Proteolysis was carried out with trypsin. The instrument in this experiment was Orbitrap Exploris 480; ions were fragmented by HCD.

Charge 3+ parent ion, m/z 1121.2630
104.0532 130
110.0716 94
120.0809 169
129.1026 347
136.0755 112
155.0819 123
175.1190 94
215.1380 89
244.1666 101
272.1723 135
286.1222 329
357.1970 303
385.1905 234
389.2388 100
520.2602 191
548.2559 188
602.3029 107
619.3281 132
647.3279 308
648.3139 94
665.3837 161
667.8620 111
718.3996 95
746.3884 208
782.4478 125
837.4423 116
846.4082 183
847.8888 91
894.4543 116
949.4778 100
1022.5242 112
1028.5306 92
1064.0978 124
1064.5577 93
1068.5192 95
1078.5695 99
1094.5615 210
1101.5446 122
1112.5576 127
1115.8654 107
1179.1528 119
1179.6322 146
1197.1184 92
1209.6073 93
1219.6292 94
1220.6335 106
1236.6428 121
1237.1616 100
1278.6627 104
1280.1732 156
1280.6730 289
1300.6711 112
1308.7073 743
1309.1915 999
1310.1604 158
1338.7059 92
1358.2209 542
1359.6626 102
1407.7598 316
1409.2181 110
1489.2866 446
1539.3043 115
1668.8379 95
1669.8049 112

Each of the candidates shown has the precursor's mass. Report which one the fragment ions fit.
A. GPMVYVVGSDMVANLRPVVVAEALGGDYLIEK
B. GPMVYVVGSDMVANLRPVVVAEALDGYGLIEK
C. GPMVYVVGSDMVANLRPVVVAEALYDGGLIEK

A; GPMVYVVGSDMVANLRPVVVAEALGGDYLIEK. Matches among the b and y ions: 20 for A, 18 for B and 18 for C.

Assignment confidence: 99%
Interpreted peaks: 104.0532 [immonium M], 129.1026 [y(1)-H2O], 136.0755 [immonium Y], 155.0819 [b(2)], 286.1222 [b(3)], 357.1970 [a(4)], 385.1905 [b(4)], 389.2388 [y(3)], 520.2602 [a(5)], 548.2559 [b(5)], 619.3281 [a(6)], 647.3279 [b(6)], 665.3837 [y(5)], 718.3996 [a(7)], 746.3884 [b(7)], 837.4423 [y(7)], 894.4543 [y(8)], 1064.0978 [y(20)++], 1078.5695 [y(10)], 1179.1528 [y(22)++], 1236.6428 [y(23)++], 1278.6627 [y(12)], 1280.1732 [y(24)++], 1280.6730 [y(24)++ iso1], 1308.7073 [y(25)++], 1358.2209 [y(26)++], 1407.7598 [y(27)++], 1489.2866 [y(28)++]